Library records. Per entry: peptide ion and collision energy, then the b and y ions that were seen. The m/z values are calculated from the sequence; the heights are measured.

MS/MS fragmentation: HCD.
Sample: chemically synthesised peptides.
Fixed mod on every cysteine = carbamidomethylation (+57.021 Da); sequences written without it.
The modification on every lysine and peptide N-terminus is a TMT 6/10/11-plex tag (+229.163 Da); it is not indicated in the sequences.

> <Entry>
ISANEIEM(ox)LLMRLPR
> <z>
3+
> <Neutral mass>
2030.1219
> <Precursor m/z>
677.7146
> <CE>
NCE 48
#Mass,Int.,annotation
175.12,509,y1
271.18,40,y4²⁺
272.17,390,y2
336.70,60,y5²⁺
343.25,340,b1
385.26,210,y3
393.24,50,y6²⁺
430.29,380,b2
449.79,70,y7²⁺
501.32,430,b3
541.36,20,y4
615.37,849,b4
672.40,50,y5
744.41,999,b5
785.48,50,y6
857.49,150,b6
898.57,30,y7
986.54,120,b7
$$$$

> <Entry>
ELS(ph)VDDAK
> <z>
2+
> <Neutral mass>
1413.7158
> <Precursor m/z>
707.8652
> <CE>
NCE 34
#Mass,Int.,annotation
359.21,699,b1
376.28,619,y1
447.31,999,y2
472.30,330,b2
562.34,390,y3
677.37,170,y4
776.44,100,y5
$$$$

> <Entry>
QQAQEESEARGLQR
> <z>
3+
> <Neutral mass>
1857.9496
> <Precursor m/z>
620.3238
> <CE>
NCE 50
#Mass,Int.,annotation
175.12,929,y1
303.18,110,y2
315.20,10,y5²⁺
350.71,120,y6²⁺
358.23,939,b1
416.26,70,y3
458.75,20,y8²⁺
473.28,360,y4
486.29,999,b2
523.27,20,y9²⁺
557.32,430,b3
685.38,230,b4
700.42,10,y6
814.43,90,b5
916.50,20,y8
943.47,30,b6
1030.50,30,b7
1159.54,30,b8
$$$$

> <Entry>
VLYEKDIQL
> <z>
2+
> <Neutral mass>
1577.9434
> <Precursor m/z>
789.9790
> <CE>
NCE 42
#Mass,Int.,annotation
132.10,20,y1
260.16,20,y2
329.24,999,b1
442.32,559,b2
546.35,60,b5²⁺
603.86,719,b6²⁺
605.39,210,b3
660.40,50,b7²⁺
724.43,30,b8²⁺
734.43,190,b4
845.53,70,y5
974.57,50,y6
1137.64,60,y7
1206.71,20,b6
1250.72,40,y8
$$$$

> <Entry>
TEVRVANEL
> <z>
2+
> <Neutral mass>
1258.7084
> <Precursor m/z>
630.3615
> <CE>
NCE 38
#Mass,Int.,annotation
132.10,120,y1
261.14,60,y2
331.22,300,b1
358.22,669,b4²⁺
375.19,60,y3
407.75,100,b5²⁺
443.27,110,b6²⁺
446.22,20,y4
460.26,999,b2
500.29,340,b7²⁺
545.29,20,y5
559.33,370,b3
564.81,859,b8²⁺
701.39,80,y6
715.43,40,b4
800.46,589,y7
885.54,40,b6
929.51,160,y8
999.58,30,b7
$$$$

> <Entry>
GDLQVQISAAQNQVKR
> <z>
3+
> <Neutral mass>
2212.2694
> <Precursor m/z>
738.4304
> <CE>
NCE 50
#Mass,Int.,annotation
175.12,180,y1
287.19,80,b1
402.22,999,b2
515.30,400,b3
631.45,20,y3
643.36,859,b4
742.43,190,b5
870.49,140,b6
873.55,20,y5
983.57,20,b7
1001.61,10,y6
1070.60,10,b8
1072.64,30,y7
1143.68,20,y8
1230.71,40,y9
1343.80,20,y10
$$$$

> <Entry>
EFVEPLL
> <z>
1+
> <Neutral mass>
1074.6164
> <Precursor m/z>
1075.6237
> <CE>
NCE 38
#Mass,Int.,annotation
245.19,30,y2
342.24,30,y3
506.28,999,b2
605.35,360,b3
734.39,330,b4
831.45,60,b5
944.53,20,b6
$$$$

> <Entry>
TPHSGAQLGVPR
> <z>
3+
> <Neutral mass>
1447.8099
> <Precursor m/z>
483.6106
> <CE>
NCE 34
#Mass,Int.,annotation
175.12,110,y1
272.17,300,y2
283.17,859,b3²⁺
326.68,470,b4²⁺
331.22,480,b1
335.21,10,y6²⁺
355.20,709,b5²⁺
371.24,60,y3
390.71,639,b6²⁺
399.24,280,y8²⁺
428.26,999,y4
454.74,629,b7²⁺
511.29,110,b8²⁺
539.80,100,b9²⁺
541.35,539,y5
559.81,30,y11²⁺
565.33,220,b3
589.33,10,b10²⁺
669.40,230,y6
709.38,30,b5
740.44,120,y7
780.42,90,b6
797.46,250,y8
884.49,270,y9
908.48,20,b7
1021.55,10,y10
$$$$

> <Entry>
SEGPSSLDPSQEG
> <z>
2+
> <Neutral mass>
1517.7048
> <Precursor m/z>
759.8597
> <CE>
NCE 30
#Mass,Int.,annotation
205.08,20,y2
333.14,50,y3
446.24,80,b2
503.27,40,b3
517.23,270,y5
632.25,30,y6
687.35,60,b5
774.38,110,b6
887.47,180,b7
1002.49,999,b8
1186.58,60,b10
$$$$

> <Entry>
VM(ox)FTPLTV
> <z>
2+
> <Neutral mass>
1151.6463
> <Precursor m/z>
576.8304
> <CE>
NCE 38
#Mass,Int.,annotation
118.09,160,y1
219.13,739,y2
329.24,220,b1
429.27,70,y4
476.27,519,b2
623.34,470,b3
724.39,999,b4
821.44,20,b5
934.53,250,b6
1035.57,20,b7
$$$$

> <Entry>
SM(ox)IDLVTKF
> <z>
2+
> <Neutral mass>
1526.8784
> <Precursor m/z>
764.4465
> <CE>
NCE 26
#Mass,Int.,annotation
317.20,110,b1
464.24,100,b2
523.34,140,y2
577.32,130,b3
624.39,440,y3
681.91,929,b8²⁺
692.35,699,b4
723.46,450,y4
805.43,160,b5
836.54,999,y5
904.50,270,b6
951.57,280,y6
1005.55,120,b7
1064.66,210,y7
1211.69,100,y8
$$$$

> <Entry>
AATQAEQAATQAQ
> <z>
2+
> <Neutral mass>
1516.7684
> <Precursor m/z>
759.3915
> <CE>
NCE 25
#Mass,Int.,annotation
147.08,514,y1
218.11,999,y2
301.21,29,b1
346.17,371,y3
372.24,86,b2
447.22,457,y4
473.29,86,b3
518.26,143,y5
589.29,86,y6
601.35,228,b4
672.39,285,b5
717.35,29,y7
801.43,371,b6
929.49,400,b7
1000.53,457,b8
1071.56,599,b9
1172.61,342,b10
1300.67,171,b11
1371.71,114,b12
$$$$